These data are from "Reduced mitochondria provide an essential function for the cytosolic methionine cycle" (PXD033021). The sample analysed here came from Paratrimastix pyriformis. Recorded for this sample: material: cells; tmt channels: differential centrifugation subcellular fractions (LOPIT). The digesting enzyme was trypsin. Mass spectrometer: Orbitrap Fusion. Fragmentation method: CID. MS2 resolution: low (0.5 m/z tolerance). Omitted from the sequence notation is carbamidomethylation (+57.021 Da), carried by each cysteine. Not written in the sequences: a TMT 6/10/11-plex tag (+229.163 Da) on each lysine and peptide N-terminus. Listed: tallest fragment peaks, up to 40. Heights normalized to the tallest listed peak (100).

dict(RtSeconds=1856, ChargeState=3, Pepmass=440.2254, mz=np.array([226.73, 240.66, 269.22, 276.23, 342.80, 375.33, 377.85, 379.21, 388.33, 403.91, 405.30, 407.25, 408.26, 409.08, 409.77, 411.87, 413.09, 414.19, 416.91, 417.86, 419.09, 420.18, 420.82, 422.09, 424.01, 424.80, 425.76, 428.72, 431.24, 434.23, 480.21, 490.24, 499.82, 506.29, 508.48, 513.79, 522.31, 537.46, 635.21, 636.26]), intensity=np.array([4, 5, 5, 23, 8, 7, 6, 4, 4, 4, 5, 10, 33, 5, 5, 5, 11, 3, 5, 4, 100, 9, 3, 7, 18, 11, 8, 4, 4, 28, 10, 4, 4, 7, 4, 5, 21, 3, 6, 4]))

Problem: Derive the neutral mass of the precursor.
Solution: It is 1317.654 Da, since (m/z − 1.00728) × 3 gives that value.

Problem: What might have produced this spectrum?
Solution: LHGM[Oxidation]ETETR
Estimated confidence: high

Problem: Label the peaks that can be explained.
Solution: {"p-H2O 3+": 434.23, "y2": 276.23, "b7 2+": 522.31, "b2": 480.21, "b5 2+": 407.25, "b4 2+": 342.80, "y4": 506.29, "y5": 635.21, "y3": 405.30, "b3": 537.46}